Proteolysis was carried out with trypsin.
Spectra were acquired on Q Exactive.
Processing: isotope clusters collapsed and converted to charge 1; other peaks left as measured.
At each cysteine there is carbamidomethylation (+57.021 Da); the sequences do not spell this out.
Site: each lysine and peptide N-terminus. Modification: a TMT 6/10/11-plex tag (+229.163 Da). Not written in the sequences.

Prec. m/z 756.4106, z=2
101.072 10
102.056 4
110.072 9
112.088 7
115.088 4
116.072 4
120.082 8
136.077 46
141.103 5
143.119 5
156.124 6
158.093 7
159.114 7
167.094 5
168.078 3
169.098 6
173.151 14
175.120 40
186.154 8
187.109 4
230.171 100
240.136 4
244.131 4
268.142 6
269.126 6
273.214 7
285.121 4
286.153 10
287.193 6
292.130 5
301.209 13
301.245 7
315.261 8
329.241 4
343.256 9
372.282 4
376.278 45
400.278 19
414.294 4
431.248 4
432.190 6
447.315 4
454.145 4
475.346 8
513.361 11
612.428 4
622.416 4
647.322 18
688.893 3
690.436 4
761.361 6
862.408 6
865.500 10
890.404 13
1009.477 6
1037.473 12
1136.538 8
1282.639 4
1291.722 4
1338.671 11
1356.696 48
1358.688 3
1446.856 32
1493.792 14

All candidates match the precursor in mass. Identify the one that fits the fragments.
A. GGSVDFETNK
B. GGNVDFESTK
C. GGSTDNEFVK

Select C (GGSTDNEFVK).

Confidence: almost certain
Peak labels: 102.056 [imm E], 120.082 [imm F], 230.171 [cleaved tag], 287.193 [b1], 376.278 [y1], 431.248 [b3], 475.346 [y2], 622.416 [y3], 647.322 [b5], 761.361 [b6], 862.408 [a7], 865.500 [y5], 890.404 [b7], 1009.477 [a8], 1037.473 [b8], 1136.538 [b9]